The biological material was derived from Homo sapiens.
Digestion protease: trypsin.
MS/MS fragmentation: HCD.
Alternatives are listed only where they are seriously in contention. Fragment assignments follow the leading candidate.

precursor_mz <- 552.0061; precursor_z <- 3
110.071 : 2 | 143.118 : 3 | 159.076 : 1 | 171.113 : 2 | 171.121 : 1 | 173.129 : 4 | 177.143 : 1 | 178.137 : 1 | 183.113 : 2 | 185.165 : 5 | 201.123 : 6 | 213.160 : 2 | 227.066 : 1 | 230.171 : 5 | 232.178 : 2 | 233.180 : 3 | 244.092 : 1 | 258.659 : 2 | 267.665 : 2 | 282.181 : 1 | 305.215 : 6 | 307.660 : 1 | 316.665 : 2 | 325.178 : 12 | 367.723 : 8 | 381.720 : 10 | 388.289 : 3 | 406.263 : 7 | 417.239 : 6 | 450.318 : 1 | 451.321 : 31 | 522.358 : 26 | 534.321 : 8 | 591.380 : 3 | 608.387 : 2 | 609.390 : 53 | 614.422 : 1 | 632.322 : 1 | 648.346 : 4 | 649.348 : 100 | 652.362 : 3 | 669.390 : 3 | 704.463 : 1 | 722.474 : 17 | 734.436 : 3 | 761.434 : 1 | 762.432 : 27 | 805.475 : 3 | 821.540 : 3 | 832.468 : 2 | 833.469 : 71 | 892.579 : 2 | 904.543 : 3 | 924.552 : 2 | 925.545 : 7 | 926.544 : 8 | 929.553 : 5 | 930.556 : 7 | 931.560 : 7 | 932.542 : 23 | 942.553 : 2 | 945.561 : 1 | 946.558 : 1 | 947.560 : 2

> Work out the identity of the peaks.
- 451.32: y1
- 522.36: y2
- 609.39: y3
- 722.47: y4
- 821.54: y5
- 892.58: y6
- 406.26: b1
- 534.32: b2
- 649.35: b3
- 762.43: b4
- 833.47: b5
- 932.54: b6
- 591.38: y3-H2O
- 704.46: y4-H2O
- 632.32: b3-NH3
- 734.44: a4
- 805.48: a5
- 904.54: a6
- 143.12: AV-CO internal
- 159.08: SA internal
- 171.11: AV internal
- 173.13: IS-CO internal
- 183.11: IS-H2O internal
- 185.17: VI-CO internal
- 201.12: IS internal
- 213.16: VI internal
- 244.09: QD internal
- 305.22: whole tag

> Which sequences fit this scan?
[TMTpro]-TQDIAVISAK[TMTpro]
Reliability: 0.99

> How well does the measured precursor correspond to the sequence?
The computed m/z is 552.0059; the error is therefore +0.4 ppm.

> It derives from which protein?
Conserved oligomeric Golgi complex subunit 7 (COG7, P83436), residues 144 to 153.

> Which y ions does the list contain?
y1, y2, y3, y4, y5 and y6.